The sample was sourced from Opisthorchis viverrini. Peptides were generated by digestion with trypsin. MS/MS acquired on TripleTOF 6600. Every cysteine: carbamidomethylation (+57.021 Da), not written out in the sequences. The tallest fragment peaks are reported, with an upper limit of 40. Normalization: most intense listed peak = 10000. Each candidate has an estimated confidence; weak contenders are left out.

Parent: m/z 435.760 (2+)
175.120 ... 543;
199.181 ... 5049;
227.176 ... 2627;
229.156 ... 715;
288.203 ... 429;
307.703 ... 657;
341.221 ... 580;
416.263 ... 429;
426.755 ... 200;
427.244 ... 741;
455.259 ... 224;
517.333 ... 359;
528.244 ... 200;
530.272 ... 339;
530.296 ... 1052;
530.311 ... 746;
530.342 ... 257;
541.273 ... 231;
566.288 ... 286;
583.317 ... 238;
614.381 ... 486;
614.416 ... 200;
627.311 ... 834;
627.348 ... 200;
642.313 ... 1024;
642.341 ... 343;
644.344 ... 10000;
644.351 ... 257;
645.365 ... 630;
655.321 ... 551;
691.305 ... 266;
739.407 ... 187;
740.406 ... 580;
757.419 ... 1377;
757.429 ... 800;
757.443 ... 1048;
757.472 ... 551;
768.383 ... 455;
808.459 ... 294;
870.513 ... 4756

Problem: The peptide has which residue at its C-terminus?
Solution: Arginine (R)

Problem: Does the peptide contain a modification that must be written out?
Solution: None.

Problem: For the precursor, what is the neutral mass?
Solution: 869.505 Da, which is the difference m/z − 1.00728 multiplied by 2.

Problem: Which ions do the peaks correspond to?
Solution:
y1: 175.120
y2: 288.203
y3: 416.263
y4: 530.311
y5: 644.344
y6: 757.429
b2: 227.176
b3: 341.221
b4: 455.259
b5: 583.317
y5-NH3: 627.311
y6-NH3: 740.406
b5-NH3: 566.288
a2: 199.181
p-H2O 2+: 426.755
p-NH3 2+: 427.244
p: 870.513

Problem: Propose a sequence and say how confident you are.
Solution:
1. LLNNQIR [firm]

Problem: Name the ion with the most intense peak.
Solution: The peak at m/z 644.344 is the ion y5, which here means the last 5 residues (NNQIR), charge 1+.

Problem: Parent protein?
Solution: PDZ/DHR/GLGF domain protein (X801_00419, A0A1S8XAB9), residues 286 to 292; number of other genes with the same peptide: 2.

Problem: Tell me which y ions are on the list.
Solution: y1, y2, y3, y4, y5 and y6.